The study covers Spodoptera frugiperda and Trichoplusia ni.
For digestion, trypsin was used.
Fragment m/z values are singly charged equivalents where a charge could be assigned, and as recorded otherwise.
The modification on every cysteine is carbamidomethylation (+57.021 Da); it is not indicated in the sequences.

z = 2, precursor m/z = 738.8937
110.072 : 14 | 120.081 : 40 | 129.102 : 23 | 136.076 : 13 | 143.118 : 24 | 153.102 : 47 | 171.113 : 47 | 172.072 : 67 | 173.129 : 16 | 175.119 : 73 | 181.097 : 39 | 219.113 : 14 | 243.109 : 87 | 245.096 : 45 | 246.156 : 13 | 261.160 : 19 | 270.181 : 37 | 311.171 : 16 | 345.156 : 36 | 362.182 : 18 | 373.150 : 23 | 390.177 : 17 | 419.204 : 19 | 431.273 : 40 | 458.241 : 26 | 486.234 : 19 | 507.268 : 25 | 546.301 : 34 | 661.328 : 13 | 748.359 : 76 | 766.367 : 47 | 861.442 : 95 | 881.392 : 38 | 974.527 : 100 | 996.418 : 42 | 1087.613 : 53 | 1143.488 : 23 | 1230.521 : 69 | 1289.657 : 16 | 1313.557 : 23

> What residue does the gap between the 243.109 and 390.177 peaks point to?
Taking the difference yields 147.068, in agreement with phenylalanine (F), residue mass 147.068.

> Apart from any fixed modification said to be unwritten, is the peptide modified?
No modifications to list.

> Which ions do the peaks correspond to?
y1 +R (175.119); y3 +QK (431.273); y4 +D (546.301); y5 +D (661.328); y6 +S (748.359); y7 +L (861.442); y8 +L (974.527); y9 +L (1087.613); b2 +GN (172.072); b3 +A (243.109); b4 +F (390.177); b4-NH3 (373.150); b5-NH3 (486.234); a4 (362.182); int(AF) (219.113); int(FL) (261.160); F immonium (120.081)

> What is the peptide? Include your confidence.
GNAFLLLSDDQKR
How sure: 0.99